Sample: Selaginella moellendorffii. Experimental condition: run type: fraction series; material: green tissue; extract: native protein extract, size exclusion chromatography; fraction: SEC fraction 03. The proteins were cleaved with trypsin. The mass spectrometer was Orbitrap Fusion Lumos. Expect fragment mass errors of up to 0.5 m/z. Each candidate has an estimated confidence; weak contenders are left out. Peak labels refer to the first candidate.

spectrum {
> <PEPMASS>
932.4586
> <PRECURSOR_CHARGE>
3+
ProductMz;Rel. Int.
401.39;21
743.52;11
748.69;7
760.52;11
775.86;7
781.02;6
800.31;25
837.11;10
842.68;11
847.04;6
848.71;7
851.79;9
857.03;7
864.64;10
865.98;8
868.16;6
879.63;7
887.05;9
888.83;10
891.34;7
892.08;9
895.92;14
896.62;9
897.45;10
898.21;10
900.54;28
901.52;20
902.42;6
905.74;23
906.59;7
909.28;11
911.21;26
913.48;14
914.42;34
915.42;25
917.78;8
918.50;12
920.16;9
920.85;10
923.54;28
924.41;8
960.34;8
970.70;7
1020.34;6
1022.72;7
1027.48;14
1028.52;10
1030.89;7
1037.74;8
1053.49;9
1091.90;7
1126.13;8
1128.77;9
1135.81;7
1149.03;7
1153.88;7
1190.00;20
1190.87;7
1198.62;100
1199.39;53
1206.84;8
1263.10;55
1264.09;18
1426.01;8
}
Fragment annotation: 401.39 is y3; 743.52 is y6; 842.68 is y7; 970.70 is y8; 800.31 is y14(2+); 1426.01 is b13; 913.48 is b17(2+); 1027.48 is b19(2+); 1091.90 is b20(2+); 1149.03 is b21(2+); 847.04 is b16-H2O(2+)
First choice: EIEAEESIKPAEVAVDDQVENVEPR
How sure: very likely, 90%
Monoisotopic mass: 2794.3509 Da
Explained intensity: 15%
Bonds covered: 8 of 24
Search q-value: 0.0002
Source protein: Uncharacterized protein (SELMODRAFT_444278, D8S8M4)
Species: Selaginella moellendorffii
Measured neutral mass: 2794.354 Da